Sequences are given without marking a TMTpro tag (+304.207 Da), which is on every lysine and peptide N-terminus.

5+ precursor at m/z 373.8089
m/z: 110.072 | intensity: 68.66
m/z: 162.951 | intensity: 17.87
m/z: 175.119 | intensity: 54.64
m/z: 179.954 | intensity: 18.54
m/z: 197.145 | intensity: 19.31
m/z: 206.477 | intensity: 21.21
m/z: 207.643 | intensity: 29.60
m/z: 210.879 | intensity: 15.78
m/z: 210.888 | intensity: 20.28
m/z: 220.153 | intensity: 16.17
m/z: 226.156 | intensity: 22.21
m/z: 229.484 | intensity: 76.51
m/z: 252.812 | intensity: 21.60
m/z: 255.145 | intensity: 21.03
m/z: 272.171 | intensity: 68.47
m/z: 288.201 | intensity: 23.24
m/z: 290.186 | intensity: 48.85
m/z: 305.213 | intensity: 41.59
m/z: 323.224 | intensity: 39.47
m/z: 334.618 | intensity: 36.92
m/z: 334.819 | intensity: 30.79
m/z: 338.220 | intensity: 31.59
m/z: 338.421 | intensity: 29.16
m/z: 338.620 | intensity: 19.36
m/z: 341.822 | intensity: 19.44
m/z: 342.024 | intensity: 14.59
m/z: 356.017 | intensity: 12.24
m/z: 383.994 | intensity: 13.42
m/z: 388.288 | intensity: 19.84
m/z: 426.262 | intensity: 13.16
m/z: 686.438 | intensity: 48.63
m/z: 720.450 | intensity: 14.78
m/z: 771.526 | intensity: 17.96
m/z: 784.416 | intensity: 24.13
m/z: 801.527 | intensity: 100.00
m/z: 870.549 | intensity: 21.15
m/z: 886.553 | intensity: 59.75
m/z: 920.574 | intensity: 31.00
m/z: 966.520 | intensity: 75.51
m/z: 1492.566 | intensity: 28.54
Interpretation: RRS(ph)LS(ph)PKPR - 0.99
Calculated monoisotopic mass: 1864.0095 Da; Mass error: -0.7 ppm; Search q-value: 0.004; Protein's organism: Homo sapiens; Observed mass: 1864.008 Da; Residues whose order the peaks leave open: R1-R2, L4-S5, P6-K7
Matched peaks: 175.12 is y1; 272.17 is y2; 801.53 is y4; 206.48 is b2 3+; 784.42 is b3; 255.15 is y2-NH3; 870.55 is y5-H3PO4; 686.44 is b3-H3PO4; 966.52 is b5-H3PO4; 305.21 is tag ion

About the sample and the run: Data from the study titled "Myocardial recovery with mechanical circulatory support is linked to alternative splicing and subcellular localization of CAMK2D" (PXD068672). Sample organism: Homo sapiens. Recorded for this sample: material: left ventricular myocardium. The digest was prepared with trypsin. Acquired on Q Exactive HF-X. Where isotope peaks gave a fragment's charge, it was converted to its singly charged m/z.